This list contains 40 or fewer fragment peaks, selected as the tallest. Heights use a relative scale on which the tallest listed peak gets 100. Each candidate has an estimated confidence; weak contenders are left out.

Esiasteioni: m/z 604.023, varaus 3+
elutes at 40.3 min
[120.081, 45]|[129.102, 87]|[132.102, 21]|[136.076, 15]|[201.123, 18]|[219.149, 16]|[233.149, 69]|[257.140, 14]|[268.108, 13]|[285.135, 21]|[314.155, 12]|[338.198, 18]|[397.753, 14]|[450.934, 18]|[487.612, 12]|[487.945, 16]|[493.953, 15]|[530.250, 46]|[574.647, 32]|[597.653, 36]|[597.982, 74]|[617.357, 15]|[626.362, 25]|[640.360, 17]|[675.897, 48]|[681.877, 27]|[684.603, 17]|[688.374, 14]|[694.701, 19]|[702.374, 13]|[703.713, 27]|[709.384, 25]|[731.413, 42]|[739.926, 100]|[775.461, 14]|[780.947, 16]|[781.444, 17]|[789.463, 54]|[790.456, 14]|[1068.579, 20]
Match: APRKNKVAKEEVQVTL
Match confidence: 90%
Competing matches: none in contention
Chemical formula: C79H140N24O24 | Calculated monoisotopic mass: 1809.0472 Da | Explained intensity: 37% | Cleavages seen: 6 of 15 | Neutral mass: 1809.047 Da | Termini: one end was not made by the enzyme | Residues whose order the peaks leave open: A1-V7, A8-E11
Fragment annotation: 132.102 [y1] | 233.149 [y2] | 397.753 [b7++] | 626.362 [b11++] | 675.897 [b12++] | 739.926 [b13++] | 789.463 [b14++] | 617.357 [b11-H2O++] | 731.413 [b13-NH3++] | 780.947 [b14-NH3++] | 781.444 [b14-NH3++ isotope]

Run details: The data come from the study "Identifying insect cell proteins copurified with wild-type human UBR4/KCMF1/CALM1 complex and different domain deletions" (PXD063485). The sample material stems from Trichoplusia ni. Proteolysis: Asp-N. The instrument was Orbitrap Exploris 480, and the fragmentation method was HCD.